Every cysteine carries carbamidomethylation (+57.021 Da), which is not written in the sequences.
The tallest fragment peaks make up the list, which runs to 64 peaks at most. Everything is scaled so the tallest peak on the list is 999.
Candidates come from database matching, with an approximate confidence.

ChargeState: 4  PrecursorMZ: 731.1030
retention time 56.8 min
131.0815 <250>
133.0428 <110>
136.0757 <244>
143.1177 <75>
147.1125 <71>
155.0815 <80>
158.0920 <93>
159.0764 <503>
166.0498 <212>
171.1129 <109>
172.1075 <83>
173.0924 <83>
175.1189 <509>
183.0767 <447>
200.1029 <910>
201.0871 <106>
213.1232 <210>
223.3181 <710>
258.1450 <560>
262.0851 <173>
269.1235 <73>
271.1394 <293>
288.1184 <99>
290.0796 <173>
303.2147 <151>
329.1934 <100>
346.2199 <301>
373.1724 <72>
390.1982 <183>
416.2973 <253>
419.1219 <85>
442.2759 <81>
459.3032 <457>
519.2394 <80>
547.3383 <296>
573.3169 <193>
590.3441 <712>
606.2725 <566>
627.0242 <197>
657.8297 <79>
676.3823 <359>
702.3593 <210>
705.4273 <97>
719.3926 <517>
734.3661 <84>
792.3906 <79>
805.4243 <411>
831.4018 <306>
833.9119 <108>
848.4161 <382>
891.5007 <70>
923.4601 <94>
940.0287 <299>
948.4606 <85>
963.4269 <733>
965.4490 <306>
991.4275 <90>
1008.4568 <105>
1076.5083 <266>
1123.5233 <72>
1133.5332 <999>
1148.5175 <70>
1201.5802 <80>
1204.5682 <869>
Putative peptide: none found
Observed mass: 2920.383 Da

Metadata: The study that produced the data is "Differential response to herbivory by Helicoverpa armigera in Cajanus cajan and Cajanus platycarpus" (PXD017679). Sample from Cajanus cajan. Conditions of this sample: material: leaf. Proteolysis was carried out with trypsin. The mass spectrometer was Q Exactive HF.